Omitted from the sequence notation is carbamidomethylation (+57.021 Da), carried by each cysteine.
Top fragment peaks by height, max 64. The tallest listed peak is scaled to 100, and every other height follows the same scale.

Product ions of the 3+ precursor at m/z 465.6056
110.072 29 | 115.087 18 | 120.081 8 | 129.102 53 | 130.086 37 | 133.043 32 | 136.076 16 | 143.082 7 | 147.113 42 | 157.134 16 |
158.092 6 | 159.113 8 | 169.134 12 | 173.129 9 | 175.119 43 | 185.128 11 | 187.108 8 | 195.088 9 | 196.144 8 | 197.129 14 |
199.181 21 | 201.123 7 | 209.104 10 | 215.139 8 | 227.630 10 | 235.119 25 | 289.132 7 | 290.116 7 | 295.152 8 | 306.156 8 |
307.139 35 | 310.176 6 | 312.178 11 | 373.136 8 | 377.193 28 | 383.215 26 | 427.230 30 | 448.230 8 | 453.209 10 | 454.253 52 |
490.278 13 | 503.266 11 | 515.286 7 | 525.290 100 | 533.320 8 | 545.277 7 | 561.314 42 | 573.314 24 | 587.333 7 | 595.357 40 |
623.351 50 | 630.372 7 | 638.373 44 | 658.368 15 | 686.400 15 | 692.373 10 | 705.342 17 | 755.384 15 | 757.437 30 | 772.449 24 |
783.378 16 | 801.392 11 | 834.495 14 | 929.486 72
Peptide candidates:
1. LAPHAAPVLAAAHR (firm, 99%)
Mods: none | Calculated mass: 1393.7943 Da | Matched intensity: 42% | Backbone bonds with an ion: 10 of 13 | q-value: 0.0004
Peak assignments:
110.072 29 [imm. H] | 115.087 18 [?] | 120.081 8 [?] | 129.102 53 [?] | 130.086 37 [?] | 133.043 32 [?] | 136.076 16 [?] | 143.082 7 [?] | 147.113 42 [?] | 157.134 16 [a2] |
158.092 6 [y1-NH3] | 159.113 8 [?] | 169.134 12 [?] | 173.129 9 [?] | 175.119 43 [y1] | 185.128 11 [b2] | 187.108 8 [?] | 195.088 9 [?] | 196.144 8 [?] | 197.129 14 [?] |
199.181 21 [?] | 201.123 7 [?] | 209.104 10 [?] | 215.139 8 [?] | 227.630 10 [y4++] | 235.119 25 [?] | 289.132 7 [?] | 290.116 7 [?] | 295.152 8 [y2-NH3] | 306.156 8 [internal APH] |
307.139 35 [?] | 310.176 6 [?] | 312.178 11 [y2] | 373.136 8 [?] | 377.193 28 [internal APHA] | 383.215 26 [y3] | 427.230 30 [?] | 448.230 8 [?] | 453.209 10 [?] | 454.253 52 [y4] |
490.278 13 [b5] | 503.266 11 [?] | 515.286 7 [?] | 525.290 100 [y5] | 533.320 8 [b12-H2O++] | 545.277 7 [?] | 561.314 42 [b6] | 573.314 24 [internal PHAAPV] | 587.333 7 [?] | 595.357 40 [?] |
623.351 50 [?] | 630.372 7 [a7] | 638.373 44 [y6] | 658.368 15 [b7] | 686.400 15 [?] | 692.373 10 [?] | 705.342 17 [?] | 755.384 15 [?] | 757.437 30 [b8] | 772.449 24 [?] |
783.378 16 [?] | 801.392 11 [?] | 834.495 14 [y8] | 929.486 72 [?]

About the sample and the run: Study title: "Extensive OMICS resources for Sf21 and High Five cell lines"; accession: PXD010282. Organisms in this study: Spodoptera frugiperda and Trichoplusia ni. Sample details: strain: Sf21; material: cells; extract: tryptic peptides, high pH reversed-phase prefractionated; method: MaxQuant Andromeda peak list, HCD FTMS. Digested with trypsin. Fragment peaks have been charge-reduced to 1+ wherever their charge could be determined.